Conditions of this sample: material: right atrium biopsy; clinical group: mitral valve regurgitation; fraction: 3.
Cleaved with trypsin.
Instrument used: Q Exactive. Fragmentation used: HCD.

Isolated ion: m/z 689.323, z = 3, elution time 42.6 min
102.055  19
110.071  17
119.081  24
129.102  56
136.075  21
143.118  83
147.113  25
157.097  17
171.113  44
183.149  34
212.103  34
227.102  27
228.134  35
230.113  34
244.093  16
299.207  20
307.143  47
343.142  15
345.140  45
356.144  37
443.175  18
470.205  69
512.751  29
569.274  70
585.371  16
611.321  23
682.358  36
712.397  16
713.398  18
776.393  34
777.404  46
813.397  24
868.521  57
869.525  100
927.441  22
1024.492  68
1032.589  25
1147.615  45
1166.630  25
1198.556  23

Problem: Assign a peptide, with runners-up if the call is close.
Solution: AVGVADPEESSPNMIVYC[Carbamidomethyl]K
Probability: 99%

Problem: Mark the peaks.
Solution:
mz,ion
102.055,imm E
129.102,y1-H2O
136.075,imm Y
143.118,a2
147.113,y1
157.097,int VG
171.113,b2
212.103,int PN
227.102,int PE
228.134,b3
307.143,y2
343.142,int PNM
356.144,int PEE
443.175,int PEES
470.205,y3
512.751,y8^2
569.274,y4
682.358,y5
813.397,y6
927.441,y7
1024.492,y8
1198.556,y10

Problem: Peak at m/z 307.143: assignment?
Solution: That peak, m/z 307.143, is y2: the last 2 residues (CK), charge 1+.

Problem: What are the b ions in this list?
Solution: b2 and b3.

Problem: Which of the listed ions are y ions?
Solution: y1, y2, y3, y4, y5, y6, y7, y8 and y10.

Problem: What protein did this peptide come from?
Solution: Regulator of G-protein signaling 6 (RGS6, P49758), residues 10 to 28.